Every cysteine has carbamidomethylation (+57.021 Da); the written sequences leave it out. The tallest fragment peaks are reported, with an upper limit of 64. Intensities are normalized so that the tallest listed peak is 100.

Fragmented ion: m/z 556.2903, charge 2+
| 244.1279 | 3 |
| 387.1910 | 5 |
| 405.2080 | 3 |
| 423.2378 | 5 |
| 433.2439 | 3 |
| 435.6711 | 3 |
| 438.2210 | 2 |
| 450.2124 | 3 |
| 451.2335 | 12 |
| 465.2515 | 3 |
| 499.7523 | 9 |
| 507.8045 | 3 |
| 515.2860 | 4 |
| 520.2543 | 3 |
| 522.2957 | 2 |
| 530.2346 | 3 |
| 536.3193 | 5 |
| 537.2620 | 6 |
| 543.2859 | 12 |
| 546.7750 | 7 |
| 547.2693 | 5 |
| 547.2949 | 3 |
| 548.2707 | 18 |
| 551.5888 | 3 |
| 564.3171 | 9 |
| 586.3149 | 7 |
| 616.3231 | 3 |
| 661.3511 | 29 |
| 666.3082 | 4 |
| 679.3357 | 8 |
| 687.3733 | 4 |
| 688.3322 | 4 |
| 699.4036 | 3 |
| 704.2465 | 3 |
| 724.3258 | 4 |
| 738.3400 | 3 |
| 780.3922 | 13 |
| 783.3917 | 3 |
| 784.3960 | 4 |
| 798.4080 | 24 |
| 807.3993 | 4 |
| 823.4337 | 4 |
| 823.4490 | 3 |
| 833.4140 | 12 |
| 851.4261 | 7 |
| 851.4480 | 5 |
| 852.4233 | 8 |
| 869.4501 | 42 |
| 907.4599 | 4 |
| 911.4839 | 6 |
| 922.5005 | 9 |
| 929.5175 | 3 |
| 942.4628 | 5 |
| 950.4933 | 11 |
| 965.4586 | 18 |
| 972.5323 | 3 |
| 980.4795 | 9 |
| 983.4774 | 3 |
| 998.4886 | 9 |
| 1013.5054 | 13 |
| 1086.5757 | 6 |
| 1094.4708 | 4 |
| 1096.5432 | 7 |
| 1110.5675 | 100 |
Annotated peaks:
mz,ion
433.24,y4
548.27,y5
661.35,y6
798.41,y7
869.45,y8
998.49,y9
499.75,y9++
451.23,b4
564.32,b5
679.34,b6
780.39,b7
851.43,b8
965.46,b9
244.13,y2-NH3
852.42,y8-NH3
980.48,y9-H2O
833.41,b8-H2O
423.24,a4
536.32,a5
823.43,a8
547.29,parent-H2O++
Ranked matches:
1) LEAHIDTANK 99%
PTMs: none
Formula: C47H78N14O17
Mass error: -0.8 ppm
Matched intensity: 46%
Bond coverage: 9 of 9
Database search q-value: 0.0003
Source protein: Myosin-9 (Myh9, Q8VDD5)
Position in protein: 1622-1631
Taxon: Mus musculus
Precursor neutral mass: 1110.566 Da
Specificity: one end was not made by the enzyme
Stretches of unproven order: none

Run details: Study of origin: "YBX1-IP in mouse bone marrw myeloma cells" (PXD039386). Sampled organism(s): Mus musculus. The protease used was trypsin. Fragment spectra were generated by CID and measured on Q Exactive HF.